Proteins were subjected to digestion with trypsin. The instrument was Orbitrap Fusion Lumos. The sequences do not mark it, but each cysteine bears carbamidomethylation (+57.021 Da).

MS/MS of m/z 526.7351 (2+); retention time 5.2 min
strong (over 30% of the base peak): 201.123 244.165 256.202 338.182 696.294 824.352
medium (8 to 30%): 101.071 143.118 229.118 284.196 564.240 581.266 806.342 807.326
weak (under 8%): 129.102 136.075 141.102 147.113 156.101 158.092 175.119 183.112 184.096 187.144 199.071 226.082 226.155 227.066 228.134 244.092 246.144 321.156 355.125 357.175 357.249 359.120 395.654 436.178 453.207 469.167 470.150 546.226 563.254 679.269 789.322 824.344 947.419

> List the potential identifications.
DLQDQDYR
Estimated confidence: 99%

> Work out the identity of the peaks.
y1: 175.119
y2: 338.182
y3: 453.207
y4: 581.266
y5: 696.294
y6: 824.352
b2: 229.118
b3: 357.175
y1-NH3: 158.092
y2-NH3: 321.156
y3-NH3: 436.178
y4-H2O: 563.254
y4-NH3: 564.240
y5-NH3: 679.269
y6-H2O: 806.342
y6-NH3: 807.326
a2: 201.123
internal QD: 244.092
internal DQD: 359.120
immonium Q: 101.071
immonium Y: 136.075

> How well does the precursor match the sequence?
The calculated m/z is 526.7358, so the error is -1.3 ppm.

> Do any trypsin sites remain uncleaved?
No site was missed.